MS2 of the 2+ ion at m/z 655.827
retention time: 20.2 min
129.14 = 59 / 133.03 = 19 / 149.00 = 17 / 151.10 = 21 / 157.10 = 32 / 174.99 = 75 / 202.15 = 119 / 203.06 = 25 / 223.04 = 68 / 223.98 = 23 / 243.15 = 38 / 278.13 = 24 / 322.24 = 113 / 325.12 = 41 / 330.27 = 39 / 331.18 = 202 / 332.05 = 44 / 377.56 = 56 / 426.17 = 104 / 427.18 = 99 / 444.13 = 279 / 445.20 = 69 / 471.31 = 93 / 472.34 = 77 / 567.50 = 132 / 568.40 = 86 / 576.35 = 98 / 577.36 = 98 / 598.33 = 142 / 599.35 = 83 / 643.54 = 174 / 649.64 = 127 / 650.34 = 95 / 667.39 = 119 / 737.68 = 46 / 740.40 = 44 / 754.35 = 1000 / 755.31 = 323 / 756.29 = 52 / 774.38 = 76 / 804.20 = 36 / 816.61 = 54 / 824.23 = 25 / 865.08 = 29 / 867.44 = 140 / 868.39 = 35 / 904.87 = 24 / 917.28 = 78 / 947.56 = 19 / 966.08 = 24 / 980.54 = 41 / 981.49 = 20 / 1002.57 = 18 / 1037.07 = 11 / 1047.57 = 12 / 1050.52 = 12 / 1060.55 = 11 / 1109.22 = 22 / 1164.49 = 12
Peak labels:
y1 +R 174.99
y7 754.35
y8 +I 867.44
y9 +L 980.54
b2 +NS 202.15
b3 +E 331.18
b4 +L 444.13
y1-H2O 157.10
b4-H2O 426.17
a7 740.40
b4 isotope 445.20
y7 isotope 755.31
y8 isotope 868.39
Candidate peptides:
1. NSELIPNGSSHR, probability 99%
Theoretical neutral mass: 1309.6375 Da
Intensity explained: 49%
Backbone bonds with an ion: 5 of 11
Taxon: Mus musculus
Observed mass: 1309.639 Da
Order not shown by the fragments: N1-S2, P6-H11

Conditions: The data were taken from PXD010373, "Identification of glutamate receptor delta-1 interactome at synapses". The sample originates from Mus musculus. Synaptic membranes from P15 brains; IP with anti-GluD1 or rabbit IgG cross-linked to protein G magnetic beads; on-bead trypsin/LysC digestion, C18 StageTip; nanoLC C18 50 cm, 100 min gradient; Orbitrap Fusion, HCD, ion trap MS/MS. The sample: strain: Swiss; material: brain synaptic membrane fraction; time: postnatal day 15; extract: immunoprecipitation, on-bead tryptic digest. Proteolytic enzyme: trypsin. Spectra were recorded on Orbitrap Fusion Lumos using HCD fragmentation. Fragments were measured at unit resolution, so match them within 0.5 m/z.